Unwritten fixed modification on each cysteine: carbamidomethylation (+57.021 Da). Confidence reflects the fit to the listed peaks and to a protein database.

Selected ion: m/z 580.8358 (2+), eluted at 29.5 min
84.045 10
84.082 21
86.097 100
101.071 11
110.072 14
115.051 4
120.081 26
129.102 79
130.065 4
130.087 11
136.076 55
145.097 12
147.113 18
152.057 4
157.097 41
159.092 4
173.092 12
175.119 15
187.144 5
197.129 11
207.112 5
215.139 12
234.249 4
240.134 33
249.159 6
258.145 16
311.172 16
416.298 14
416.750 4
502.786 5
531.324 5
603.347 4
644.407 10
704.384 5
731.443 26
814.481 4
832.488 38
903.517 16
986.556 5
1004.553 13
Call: (carb)-LTATSIDRLK (prob. 0.99)
Elemental formula: C49H89N15O17
Monoisotopic mass: 1159.6561 Da
Mass error: +0.8 ppm
From protein: Apolipoprotein L3 (APOL3, O95236)
Location: 255-264
Neutral mass: 1159.657 Da
Labelled peaks:
84.045 10 none
84.082 21 imm. K-NH3
86.097 100 imm. L/I
101.071 11 none
110.072 14 none
115.051 4 none
120.081 26 none
129.102 79 a1
130.065 4 none
130.087 11 y1-NH3
136.076 55 none
145.097 12 internal-TA-CO
147.113 18 y1
152.057 4 none
157.097 41 b1
159.092 4 none
173.092 12 internal-TA
175.119 15 none
187.144 5 none
197.129 11 none
207.112 5 none
215.139 12 none
234.249 4 none
240.134 33 b2-H2O
249.159 6 none
258.145 16 b2
311.172 16 b3-H2O
416.298 14 y3
416.750 4 y7^2
502.786 5 y9^2
531.324 5 y4
603.347 4 none
644.407 10 y5
704.384 5 none
731.443 26 y6
814.481 4 y7-H2O
832.488 38 y7
903.517 16 y8
986.556 5 y9-H2O
1004.553 13 none

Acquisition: Biological source: Homo sapiens. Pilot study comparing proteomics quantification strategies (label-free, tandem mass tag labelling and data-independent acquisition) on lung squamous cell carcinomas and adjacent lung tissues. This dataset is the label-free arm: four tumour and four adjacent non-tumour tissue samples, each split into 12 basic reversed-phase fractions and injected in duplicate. Sample conditions: material: lung tissue; clinical group: adjacent non-tumor lung; method: label-free LC-MS/MS, Q Exactive, basic reversed-phase fractionation; fraction: bRPLC fraction 04. Proteolysis was carried out with trypsin. MS/MS fragmentation: HCD.